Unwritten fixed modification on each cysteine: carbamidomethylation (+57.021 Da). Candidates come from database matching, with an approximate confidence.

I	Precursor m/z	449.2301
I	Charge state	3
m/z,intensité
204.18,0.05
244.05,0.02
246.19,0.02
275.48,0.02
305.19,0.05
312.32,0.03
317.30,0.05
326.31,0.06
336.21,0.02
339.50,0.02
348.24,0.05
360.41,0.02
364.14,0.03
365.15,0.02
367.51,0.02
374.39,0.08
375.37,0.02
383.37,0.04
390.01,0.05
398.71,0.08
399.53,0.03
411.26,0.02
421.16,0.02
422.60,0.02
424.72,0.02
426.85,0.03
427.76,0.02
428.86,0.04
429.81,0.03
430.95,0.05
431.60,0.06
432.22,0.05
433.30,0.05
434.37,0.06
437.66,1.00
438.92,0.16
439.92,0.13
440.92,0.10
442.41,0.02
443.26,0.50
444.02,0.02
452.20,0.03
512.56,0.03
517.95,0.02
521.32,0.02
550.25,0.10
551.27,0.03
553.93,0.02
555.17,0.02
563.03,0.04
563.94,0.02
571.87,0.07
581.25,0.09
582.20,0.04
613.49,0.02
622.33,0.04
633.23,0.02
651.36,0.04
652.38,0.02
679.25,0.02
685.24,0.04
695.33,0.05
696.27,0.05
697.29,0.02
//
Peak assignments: y2 204.18, y3 305.19, b3 364.14, y7²⁺ 398.71, b8-H2O²⁺ 438.92, precursor-H2O³⁺ 443.26, y4 452.20, b5 550.25, b5 iso1 551.27, y5 581.25, y5 iso1 582.20, b6 651.36, b6 iso1 652.38, y6 695.33
Plausible peptides: {"HIIGETNEFTGK": "secure, 99%"}
PTMs: none | Monoisotopic mass: 1344.6674 Da | Precursor mass error: +0.8 ppm | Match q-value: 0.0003 | From protein: Triosephosphate isomerase, chloroplastic (KP509_23G018900, A0A8T2RXI3)

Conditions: Biological source: Ceratopteris richardii. Sample conditions: run type: fraction series; material: frond extract; extract: native extract, size exclusion chromatography. Proteolysis: trypsin. Which instrument? Orbitrap Fusion. Fragment m/z values are accurate only to about 0.5.